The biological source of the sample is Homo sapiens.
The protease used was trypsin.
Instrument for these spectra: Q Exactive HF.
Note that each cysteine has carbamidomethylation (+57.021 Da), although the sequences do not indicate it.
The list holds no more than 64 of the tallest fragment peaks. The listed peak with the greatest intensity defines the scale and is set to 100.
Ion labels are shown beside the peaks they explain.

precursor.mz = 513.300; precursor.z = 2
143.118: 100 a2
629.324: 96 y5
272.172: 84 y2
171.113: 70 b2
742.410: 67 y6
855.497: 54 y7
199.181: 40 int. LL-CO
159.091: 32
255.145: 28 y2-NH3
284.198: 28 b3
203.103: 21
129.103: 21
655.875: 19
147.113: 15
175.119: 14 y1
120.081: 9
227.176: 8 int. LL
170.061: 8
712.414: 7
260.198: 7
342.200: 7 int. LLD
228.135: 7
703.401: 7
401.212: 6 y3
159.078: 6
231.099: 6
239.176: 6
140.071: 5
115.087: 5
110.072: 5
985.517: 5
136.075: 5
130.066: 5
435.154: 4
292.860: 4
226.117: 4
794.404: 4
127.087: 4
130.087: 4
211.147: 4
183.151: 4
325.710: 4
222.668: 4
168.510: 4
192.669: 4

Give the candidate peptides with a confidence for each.
AVLLDLEPR
Match confidence: 90%

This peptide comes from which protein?
Tubulin gamma-2 chain (TUBG2, Q9NRH3), residues 64 to 72 (shared; other genes: 1).

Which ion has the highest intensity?
m/z 143.118 = a2; the first 2 residues (AV), charge 1+, minus CO.

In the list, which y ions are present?
y1, y2, y3, y5, y6 and y7.